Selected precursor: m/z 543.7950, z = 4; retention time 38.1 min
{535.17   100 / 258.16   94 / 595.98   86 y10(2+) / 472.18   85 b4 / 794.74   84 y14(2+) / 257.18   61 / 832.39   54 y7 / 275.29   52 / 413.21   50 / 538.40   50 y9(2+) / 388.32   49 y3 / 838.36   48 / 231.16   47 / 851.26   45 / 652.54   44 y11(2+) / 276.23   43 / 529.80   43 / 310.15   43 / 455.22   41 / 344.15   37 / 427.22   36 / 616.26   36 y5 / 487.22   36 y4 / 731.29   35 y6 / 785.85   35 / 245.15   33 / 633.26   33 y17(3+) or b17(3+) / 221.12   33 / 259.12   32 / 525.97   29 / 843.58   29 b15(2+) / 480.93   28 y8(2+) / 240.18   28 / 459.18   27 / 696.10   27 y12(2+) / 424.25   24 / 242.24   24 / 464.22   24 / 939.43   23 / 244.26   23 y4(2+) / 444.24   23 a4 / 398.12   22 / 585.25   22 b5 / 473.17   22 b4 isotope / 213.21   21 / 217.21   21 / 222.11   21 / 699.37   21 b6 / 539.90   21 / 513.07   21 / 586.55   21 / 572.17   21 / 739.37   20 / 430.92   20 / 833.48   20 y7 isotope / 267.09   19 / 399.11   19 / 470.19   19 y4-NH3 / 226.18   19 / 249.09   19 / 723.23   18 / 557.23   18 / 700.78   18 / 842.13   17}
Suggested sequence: KFPVLNT(-18.01)SIDDKTDEVIQK 60%; or KFPVLNTS(-18.01)IDDKTDEVIQK 15%; or KFPVLNTSID(-18.01)DKTDEVIQK 10%
Organism: Bacillus subtilis

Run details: The sample was sourced from Bacillus subtilis subsp. subtilis NCIB 3610 = ATCC 6051 = DSM 10. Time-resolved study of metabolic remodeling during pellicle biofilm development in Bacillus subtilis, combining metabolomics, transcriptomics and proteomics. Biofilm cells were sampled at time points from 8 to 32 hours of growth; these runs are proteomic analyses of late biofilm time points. Sample details: strain: NCIB 3610; material: pellicle biofilm cells; time: 32 h. The protease here was trypsin. Precursors were fragmented using HCD. MS2 resolution: low (0.5 m/z tolerance).